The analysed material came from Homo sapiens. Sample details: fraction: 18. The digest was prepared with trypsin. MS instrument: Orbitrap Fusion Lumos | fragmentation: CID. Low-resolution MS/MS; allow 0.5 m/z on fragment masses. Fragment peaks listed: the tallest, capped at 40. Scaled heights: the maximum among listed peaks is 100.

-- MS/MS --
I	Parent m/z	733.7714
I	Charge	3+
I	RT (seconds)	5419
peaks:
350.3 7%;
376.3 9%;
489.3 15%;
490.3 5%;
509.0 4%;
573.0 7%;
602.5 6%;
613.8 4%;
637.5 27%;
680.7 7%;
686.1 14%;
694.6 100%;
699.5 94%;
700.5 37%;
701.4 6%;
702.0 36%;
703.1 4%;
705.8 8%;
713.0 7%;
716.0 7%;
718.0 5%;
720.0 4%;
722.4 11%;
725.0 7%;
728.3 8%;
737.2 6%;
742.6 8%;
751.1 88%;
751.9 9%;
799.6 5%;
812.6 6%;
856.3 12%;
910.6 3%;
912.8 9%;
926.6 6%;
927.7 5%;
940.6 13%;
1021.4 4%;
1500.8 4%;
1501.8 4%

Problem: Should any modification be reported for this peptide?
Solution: Yes. On the peptide: a TMT 6/10/11-plex tag on the N-terminus and a TMT 6/10/11-plex tag on K15.

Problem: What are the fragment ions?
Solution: 376.3 (y1 +K[TMT6plex]), 489.3 (y2 +L), 602.5 (y3 +I), 699.5 (y4 +P), 350.3 (y4(2+)), 812.6 (y5 +L), 926.6 (y6 +N), 509.0 (b7(2+)), 573.0 (b8(2+) +Q), 637.5 (b9(2+) +E), 694.6 (b10(2+) +N), 1500.8 (b11 +L), 751.1 (b11(2+)), 799.6 (b12(2+) +P), 856.3 (b13(2+) +I), 912.8 (b14(2+) +L), 490.3 (y2 iso1), 700.5 (y4 iso1), 927.7 (y6 iso1), 1501.8 (b11 iso1)

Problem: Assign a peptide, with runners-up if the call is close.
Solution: [TMT6plex]-RAVFQANQENLPILK[TMT6plex]
Match probability: 99%

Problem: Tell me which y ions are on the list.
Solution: y1, y2, y3, y4, y5 and y6.